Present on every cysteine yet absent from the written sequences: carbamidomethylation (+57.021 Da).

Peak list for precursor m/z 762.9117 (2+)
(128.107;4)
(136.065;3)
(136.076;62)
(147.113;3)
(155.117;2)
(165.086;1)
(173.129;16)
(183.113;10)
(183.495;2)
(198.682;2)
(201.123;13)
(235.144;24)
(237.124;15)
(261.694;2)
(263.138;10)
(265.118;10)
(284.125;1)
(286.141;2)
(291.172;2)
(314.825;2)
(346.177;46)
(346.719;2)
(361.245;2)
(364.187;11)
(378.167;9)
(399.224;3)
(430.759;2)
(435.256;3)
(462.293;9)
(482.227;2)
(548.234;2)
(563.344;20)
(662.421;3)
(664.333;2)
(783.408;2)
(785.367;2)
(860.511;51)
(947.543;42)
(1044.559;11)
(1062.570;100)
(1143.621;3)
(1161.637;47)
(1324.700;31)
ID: VTYVDSPTVTTTLK (confidence 0.99)
Mods: none
Chemical formula: C68H113N15O24
Calculated mass: 1523.8083 Da
Precursor error: +0.4 ppm
Matched intensity: 94%
Backbone bonds with an ion: 9 of 13
From protein: Kinesin light chain (LOC113503845, A0A7E5WLX2)
Location: 460-473
Species: Trichoplusia ni
Neutral mass: 1523.809 Da
Labelled peaks: 136.076 Imm-Y | 147.113 y1 | 173.129 a2 | 183.113 b2-H2O | 201.123 b2 | 235.144 internal YV-CO | 237.124 internal TY-CO | 263.138 internal YV | 265.118 internal TY | 286.141 internal SPT | 346.177 b3-H2O | 361.245 y3 | 364.187 b3 | 378.167 internal YVD | 399.224 internal PTVT | 430.759 y8++ | 462.293 y4 | 563.344 y5 | 860.511 y8 | 947.543 y9 | 1044.559 y10-H2O | 1062.570 y10 | 1143.621 y11-H2O | 1161.637 y11 | 1324.700 y12

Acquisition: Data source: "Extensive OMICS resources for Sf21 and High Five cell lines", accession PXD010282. The study covers Spodoptera frugiperda and Trichoplusia ni. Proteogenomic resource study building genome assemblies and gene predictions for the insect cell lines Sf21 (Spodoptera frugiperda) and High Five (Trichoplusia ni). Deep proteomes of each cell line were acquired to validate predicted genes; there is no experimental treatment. Recorded for this sample: strain: High Five; material: cells; extract: tryptic peptides, high pH reversed-phase prefractionated; method: MaxQuant Andromeda peak list, HCD FTMS. Protein cleavage by trypsin. Multiply charged fragments may be listed at their singly charged m/z, since the data were charge-deconvoluted.